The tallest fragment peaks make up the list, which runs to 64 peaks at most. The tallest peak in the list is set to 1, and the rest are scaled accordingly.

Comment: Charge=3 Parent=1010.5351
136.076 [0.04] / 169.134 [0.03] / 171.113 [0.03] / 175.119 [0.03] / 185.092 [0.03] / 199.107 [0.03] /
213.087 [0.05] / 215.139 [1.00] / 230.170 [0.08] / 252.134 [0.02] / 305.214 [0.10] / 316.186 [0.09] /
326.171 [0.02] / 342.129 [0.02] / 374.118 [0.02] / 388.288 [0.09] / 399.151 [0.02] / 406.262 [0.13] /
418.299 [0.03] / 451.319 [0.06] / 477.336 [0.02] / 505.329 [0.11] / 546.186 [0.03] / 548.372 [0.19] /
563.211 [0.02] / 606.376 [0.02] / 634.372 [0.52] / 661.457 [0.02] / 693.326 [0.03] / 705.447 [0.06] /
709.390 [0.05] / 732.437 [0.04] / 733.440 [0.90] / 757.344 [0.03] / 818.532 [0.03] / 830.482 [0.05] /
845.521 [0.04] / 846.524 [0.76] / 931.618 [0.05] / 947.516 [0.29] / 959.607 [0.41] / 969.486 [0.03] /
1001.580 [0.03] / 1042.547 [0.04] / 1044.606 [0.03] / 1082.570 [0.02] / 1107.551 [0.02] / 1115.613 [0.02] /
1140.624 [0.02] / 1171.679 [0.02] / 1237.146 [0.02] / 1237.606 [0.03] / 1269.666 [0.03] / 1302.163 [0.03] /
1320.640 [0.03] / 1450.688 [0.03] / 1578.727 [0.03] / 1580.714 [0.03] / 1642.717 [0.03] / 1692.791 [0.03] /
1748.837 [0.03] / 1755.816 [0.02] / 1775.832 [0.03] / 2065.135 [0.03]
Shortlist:
- [+304.2071]-TVEVLLPDEGM[+15.9949]QK[+304.2071]YDEELTPV, probable
Monoisotopic mass: 3028.5812 Da
Precursor error: +0.8 ppm
Bond coverage: 10 of 20
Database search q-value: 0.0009
From protein: SEC14-like 3 (S. cerevisiae) (Sec14l3, Q5SQ27)
Protein positions: 381-401
Cleavage: one end was not made by the enzyme
Peak identities:
136.076 [0.04] (imm. Y) / 169.134 [0.03] (unknown) / 171.113 [0.03] (TP-CO internal) / 175.119 [0.03] (unknown) / 185.092 [0.03] (PD-CO internal) / 199.107 [0.03] (TP internal) /
213.087 [0.05] (PD internal) / 215.139 [1.00] (y2) / 230.170 [0.08] (unknown) / 252.134 [0.02] (unknown) / 305.214 [0.10] (cleaved tag) / 316.186 [0.09] (y3) /
326.171 [0.02] (LPD internal) / 342.129 [0.02] (PDE internal) / 374.118 [0.02] (DEE internal) / 388.288 [0.09] (unknown) / 399.151 [0.02] (PDEG internal) / 406.262 [0.13] (b1) /
418.299 [0.03] (unknown) / 451.319 [0.06] (unknown) / 477.336 [0.02] (a2) / 505.329 [0.11] (b2) / 546.186 [0.03] (PDEGM[+15.9949] internal) / 548.372 [0.19] (unknown) /
563.211 [0.02] (unknown) / 606.376 [0.02] (a3) / 634.372 [0.52] (b3) / 661.457 [0.02] (unknown) / 693.326 [0.03] (unknown) / 705.447 [0.06] (a4) /
709.390 [0.05] (unknown) / 732.437 [0.04] (unknown) / 733.440 [0.90] (b4) / 757.344 [0.03] (unknown) / 818.532 [0.03] (a5) / 830.482 [0.05] (unknown) /
845.521 [0.04] (unknown) / 846.524 [0.76] (b5) / 931.618 [0.05] (a6) / 947.516 [0.29] (unknown) / 959.607 [0.41] (b6) / 969.486 [0.03] (unknown) /
1001.580 [0.03] (unknown) / 1042.547 [0.04] (unknown) / 1044.606 [0.03] (unknown) / 1082.570 [0.02] (unknown) / 1107.551 [0.02] (unknown) / 1115.613 [0.02] (unknown) /
1140.624 [0.02] (unknown) / 1171.679 [0.02] (b8) / 1237.146 [0.02] (unknown) / 1237.606 [0.03] (unknown) / 1269.666 [0.03] (unknown) / 1302.163 [0.03] (unknown) /
1320.640 [0.03] (unknown) / 1450.688 [0.03] (unknown) / 1578.727 [0.03] (unknown) / 1580.714 [0.03] (unknown) / 1642.717 [0.03] (unknown) / 1692.791 [0.03] (unknown) /
1748.837 [0.03] (unknown) / 1755.816 [0.02] (unknown) / 1775.832 [0.03] (unknown) / 2065.135 [0.03] (b13)

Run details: Organism: Mus musculus. Sample conditions: strain: C57BL/6J; genotype: wild type; mixed in run: ages 6, 15, 24 and 30 months. Proteolytic enzyme: trypsin. Instrument = Orbitrap Fusion Lumos.